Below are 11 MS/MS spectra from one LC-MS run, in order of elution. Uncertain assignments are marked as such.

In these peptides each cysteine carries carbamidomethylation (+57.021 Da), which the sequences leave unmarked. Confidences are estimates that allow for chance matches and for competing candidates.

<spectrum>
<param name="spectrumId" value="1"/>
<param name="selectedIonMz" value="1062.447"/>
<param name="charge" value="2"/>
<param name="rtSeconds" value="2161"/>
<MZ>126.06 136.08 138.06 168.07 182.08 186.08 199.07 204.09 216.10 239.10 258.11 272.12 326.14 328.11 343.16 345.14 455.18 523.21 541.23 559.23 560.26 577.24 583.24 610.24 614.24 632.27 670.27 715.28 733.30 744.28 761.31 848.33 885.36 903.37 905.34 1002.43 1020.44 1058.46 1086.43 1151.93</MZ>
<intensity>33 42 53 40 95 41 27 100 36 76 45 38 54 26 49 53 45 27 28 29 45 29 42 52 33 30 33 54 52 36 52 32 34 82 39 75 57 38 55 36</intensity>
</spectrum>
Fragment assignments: immonium Y (136.08); y1 (182.08); y2 (239.10); b3-H2O (272.12); y3 (326.14); b4-H2O (343.16); int. SQE (345.14); y4 (455.18); b6-H2O (559.23); b6 (577.24); y5 (583.24); y6 (670.27); b8-H2O (733.30); y10 (1086.43)
Sequence: TSTASESSSTVSSNQSQESGY - fairly high
Modified residues: none | Chemical formula: C82H130N24O42

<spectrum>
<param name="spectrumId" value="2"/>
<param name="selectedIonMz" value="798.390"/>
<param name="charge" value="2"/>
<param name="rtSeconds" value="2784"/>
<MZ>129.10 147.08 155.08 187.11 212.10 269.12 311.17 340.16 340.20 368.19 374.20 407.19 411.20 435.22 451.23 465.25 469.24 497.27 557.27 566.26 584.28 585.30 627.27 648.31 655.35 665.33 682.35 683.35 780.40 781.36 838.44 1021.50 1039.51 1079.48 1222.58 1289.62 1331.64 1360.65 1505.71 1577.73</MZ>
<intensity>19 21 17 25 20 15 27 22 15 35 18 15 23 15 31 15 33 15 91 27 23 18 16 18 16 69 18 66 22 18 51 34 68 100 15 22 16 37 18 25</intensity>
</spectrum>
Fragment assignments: y2 (147.08); int. PGG (212.10); int. GGPG (269.12); int. GPGV (311.17); int. PGGGA (340.16); int. PGVGG (368.19); b4 (374.20); int. PGGGAA (411.20); y8 (557.27); b7 (585.30); b8-NH3 (665.33); b8 (682.35); b10 (838.44); b13-H2O (1021.50); b13 (1039.51); y17 (1222.58); b17-H2O (1289.62); b18-H2O (1360.65)
Sequence: KTGSPGGPGVGGSPGGGAAGA - fairly high
Modified residues: none | Chemical formula: C65H106N22O25

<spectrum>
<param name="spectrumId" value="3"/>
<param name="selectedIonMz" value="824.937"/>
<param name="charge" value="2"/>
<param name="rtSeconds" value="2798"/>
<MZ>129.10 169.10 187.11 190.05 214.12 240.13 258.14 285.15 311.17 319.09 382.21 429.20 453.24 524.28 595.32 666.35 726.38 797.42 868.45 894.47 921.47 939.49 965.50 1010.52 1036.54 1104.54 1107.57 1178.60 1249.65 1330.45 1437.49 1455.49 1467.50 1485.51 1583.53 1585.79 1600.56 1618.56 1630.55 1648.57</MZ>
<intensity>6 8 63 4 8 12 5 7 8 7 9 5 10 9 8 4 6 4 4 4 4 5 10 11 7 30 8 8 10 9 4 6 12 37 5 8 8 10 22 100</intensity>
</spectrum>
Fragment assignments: y2-H2O (169.10); y2 (187.11); b3 (214.12); y3-H2O (240.13); y3 (258.14); b4 (285.15); y4-H2O (311.17); b5 (382.21); b6 (453.24); b7 (524.28); b8 (595.32); b9 (666.35); b11 (868.45); b12-H2O (921.47); b12 (939.49); y12-H2O (965.50); b13 (1010.52); y13-H2O (1036.54); b14 (1107.57); b15 (1178.60); b16 (1249.65)
Sequence: AAAAPAAAATTAAPAAAAAPA - high
Modified residues: none | Chemical formula: C71H117N21O24

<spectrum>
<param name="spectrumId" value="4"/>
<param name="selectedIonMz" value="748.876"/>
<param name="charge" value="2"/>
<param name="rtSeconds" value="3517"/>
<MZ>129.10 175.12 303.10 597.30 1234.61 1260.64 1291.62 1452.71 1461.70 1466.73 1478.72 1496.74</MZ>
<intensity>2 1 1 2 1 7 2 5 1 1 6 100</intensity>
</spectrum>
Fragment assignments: y1 (175.12); y12-NH3 (1234.61); y13-NH3 (1291.62); precursor (1496.74)
Sequence: TSGPGARISSSSFSR - low

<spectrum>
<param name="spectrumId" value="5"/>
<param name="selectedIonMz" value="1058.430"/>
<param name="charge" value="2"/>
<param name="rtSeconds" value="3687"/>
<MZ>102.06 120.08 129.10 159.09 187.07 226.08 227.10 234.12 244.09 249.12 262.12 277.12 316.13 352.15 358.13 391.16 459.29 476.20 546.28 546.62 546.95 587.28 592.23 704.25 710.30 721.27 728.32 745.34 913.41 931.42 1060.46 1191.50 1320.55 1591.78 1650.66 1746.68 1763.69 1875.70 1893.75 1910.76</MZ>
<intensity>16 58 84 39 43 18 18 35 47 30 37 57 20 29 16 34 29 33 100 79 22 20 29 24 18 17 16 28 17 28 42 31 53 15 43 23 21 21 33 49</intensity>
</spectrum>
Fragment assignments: immonium E (102.06); immonium F (120.08); immonium W (159.09); y2-H2O (187.07); y3 (352.15); int. DQN (358.13); int. ENF (391.16); b5 (587.28); b7-NH3 (728.32); b7 (745.34); b8-H2O (913.41); b8 (931.42); b9 (1060.46); b10 (1191.50); b11 (1320.55); b14 (1650.66); b15-H2O (1746.68); b16-H2O (1893.75)
Sequence: TKDQNGTWEMESNENFEG - fairly high
Modified residues: none | Chemical formula: C87H126N24O36S

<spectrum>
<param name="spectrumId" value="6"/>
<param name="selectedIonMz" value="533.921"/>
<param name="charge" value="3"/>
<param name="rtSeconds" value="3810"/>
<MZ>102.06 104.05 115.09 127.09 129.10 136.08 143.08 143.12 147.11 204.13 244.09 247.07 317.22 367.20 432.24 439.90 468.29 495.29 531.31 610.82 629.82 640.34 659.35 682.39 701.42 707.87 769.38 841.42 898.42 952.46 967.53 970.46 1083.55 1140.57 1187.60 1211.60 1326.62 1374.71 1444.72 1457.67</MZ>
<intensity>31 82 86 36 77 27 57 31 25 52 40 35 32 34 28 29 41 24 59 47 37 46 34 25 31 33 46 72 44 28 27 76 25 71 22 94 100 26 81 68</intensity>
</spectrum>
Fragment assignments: immonium E (102.06); immonium M (104.05); a2 (115.09); y1-H2O (129.10); immonium Y (136.08); b2 (143.08); y1 (147.11); y2 (204.13); int. DAG (244.09); int. MD (247.07); y3 (367.20); y4 (495.29); y7 (841.42); y8-H2O (952.46); y8 (970.46); y9 (1083.55); y10 (1140.57); y11 (1211.60); y12 (1326.62); y13 (1457.67)
Sequence: AAMDAGLESMQKYGK - high
Modified residues: none | Chemical formula: C67H110N18O23S2

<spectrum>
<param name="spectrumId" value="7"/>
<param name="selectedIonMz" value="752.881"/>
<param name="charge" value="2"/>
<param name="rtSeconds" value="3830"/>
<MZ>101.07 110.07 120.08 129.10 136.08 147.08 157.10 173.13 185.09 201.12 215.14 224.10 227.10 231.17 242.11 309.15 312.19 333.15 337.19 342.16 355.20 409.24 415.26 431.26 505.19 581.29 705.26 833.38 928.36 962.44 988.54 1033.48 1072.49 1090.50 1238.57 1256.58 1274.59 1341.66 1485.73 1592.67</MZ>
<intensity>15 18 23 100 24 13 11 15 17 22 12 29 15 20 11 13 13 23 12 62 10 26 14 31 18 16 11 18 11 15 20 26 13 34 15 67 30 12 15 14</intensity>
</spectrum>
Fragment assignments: immonium Y (136.08); a2 (173.13); b2 (201.12); int. GPS-H2O (224.10); y2 (231.17); int. GPS (242.11); b3-NH3 (312.19); int. KPE-H2O (337.19); int. KPE (355.20); b4-NH3 (409.24); y4 (415.26); int. PEYD (505.19); b8 (962.44); b9 (1033.48); b10-H2O (1072.49); b10 (1090.50); b12-H2O (1256.58); b12 (1274.59)
Sequence: ISKPEYDEAGPSIV - fairly high
Modified residues: none | Chemical formula: C67H105N15O24

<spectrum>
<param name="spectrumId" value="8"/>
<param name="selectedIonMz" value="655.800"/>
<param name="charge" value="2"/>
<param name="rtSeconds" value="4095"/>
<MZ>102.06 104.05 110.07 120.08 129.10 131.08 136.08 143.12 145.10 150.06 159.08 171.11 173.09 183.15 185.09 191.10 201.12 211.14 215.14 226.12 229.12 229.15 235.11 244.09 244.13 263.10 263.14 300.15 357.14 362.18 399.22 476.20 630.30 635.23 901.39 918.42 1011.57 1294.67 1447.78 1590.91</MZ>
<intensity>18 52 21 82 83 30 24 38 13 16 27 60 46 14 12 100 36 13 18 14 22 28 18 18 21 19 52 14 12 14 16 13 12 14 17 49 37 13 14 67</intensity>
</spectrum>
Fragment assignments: immonium E (102.06); immonium M (104.05); immonium F (120.08); a2 (143.12); b2 (171.11); y2-H2O (173.09); y2 (191.10); int. LD-CO (201.12); int. LD (229.12); int. DF-CO (235.11); int. EN (244.09); y3-H2O (244.13); int. DF (263.10); int. ALD (300.15); b4 (399.22); b8-NH3 (901.39); b8 (918.42)
Sequence: VALDFENEMATA - fairly high
Modified residues: none | Chemical formula: C56H87N13O21S

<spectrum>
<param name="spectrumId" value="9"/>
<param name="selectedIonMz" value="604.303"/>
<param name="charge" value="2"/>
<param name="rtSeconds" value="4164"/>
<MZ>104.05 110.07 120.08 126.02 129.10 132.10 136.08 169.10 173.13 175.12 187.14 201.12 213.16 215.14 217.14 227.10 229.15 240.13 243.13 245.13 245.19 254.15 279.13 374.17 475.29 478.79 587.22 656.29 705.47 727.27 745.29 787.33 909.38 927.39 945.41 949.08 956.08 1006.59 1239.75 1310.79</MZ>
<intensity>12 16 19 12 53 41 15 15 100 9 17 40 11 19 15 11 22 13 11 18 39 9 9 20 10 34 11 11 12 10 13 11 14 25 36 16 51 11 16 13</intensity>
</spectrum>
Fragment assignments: immonium M (104.05); y1 (132.10); a2 (173.13); b2 (201.12); b3-H2O (240.13); y2 (245.19); b9-H2O (656.29); b10-H2O (787.33); b12-H2O (945.41)
Sequence: SLGGGTGSGMGTLL - low

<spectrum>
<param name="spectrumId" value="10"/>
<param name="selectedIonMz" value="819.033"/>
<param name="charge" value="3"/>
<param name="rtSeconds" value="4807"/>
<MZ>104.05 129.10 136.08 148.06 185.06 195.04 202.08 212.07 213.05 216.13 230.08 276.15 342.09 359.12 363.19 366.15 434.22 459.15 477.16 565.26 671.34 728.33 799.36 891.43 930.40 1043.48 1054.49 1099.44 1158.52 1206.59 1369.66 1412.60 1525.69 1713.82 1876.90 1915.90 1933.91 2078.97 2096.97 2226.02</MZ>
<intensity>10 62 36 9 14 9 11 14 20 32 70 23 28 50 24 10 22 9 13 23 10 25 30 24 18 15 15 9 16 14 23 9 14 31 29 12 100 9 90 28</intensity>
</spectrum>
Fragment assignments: immonium M (104.05); immonium Y (136.08); y1 (148.06); a2 (202.08); b2-H2O (212.07); b2-NH3 (213.05); int. SK (216.13); b2 (230.08); y2 (276.15); b3-NH3 (342.09); b3 (359.12); y3 (363.19); int. MAY (366.15); y4 (434.22); y5 (565.26); y6 (728.33); y7 (799.36); y8 (930.40); y9 (1043.48); b9 (1099.44); y10 (1158.52); b12 (1412.60); b13 (1525.69); y15 (1713.82); y16 (1876.90); y17-H2O (1915.90); y17 (1933.91); y18-H2O (2078.97); y18 (2096.97); y19 (2226.02)
Sequence: DNEYGYSNRVVDLMAYMASKE - high
Modified residues: none | Chemical formula: C105H159N27O37S2

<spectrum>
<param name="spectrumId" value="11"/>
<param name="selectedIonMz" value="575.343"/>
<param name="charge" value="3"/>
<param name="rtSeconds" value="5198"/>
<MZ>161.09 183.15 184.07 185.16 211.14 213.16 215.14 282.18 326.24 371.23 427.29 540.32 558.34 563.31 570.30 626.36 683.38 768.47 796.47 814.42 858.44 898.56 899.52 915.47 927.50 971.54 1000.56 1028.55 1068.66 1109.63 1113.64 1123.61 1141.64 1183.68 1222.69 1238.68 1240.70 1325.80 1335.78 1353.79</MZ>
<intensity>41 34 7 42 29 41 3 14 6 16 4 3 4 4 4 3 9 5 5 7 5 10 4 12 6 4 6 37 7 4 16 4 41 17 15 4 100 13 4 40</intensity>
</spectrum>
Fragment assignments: y2 (161.09); int. LP-CO (183.15); a2 (185.16); int. LP (211.14); b2 (213.16); int. LT (215.14); int. PLA (282.18); b3 (326.24); y4 (371.23); b4 (427.29); b5-H2O (540.32); b5 (558.34); b10 (1068.66); b11 (1183.68); b12-H2O (1222.69); b12 (1240.70); a13 (1325.80); b13-H2O (1335.78); b13 (1353.79)
Sequence: VLLTMIARVADGLPLAA - high
Modified residues: none | Chemical formula: C78H138N20O21S

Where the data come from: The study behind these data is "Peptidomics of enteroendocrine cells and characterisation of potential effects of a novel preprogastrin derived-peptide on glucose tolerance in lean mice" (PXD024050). Species sampled: Mus musculus. Proteolytic digestion was not part of the sample preparation. Measurements were performed with Q Exactive as the instrument.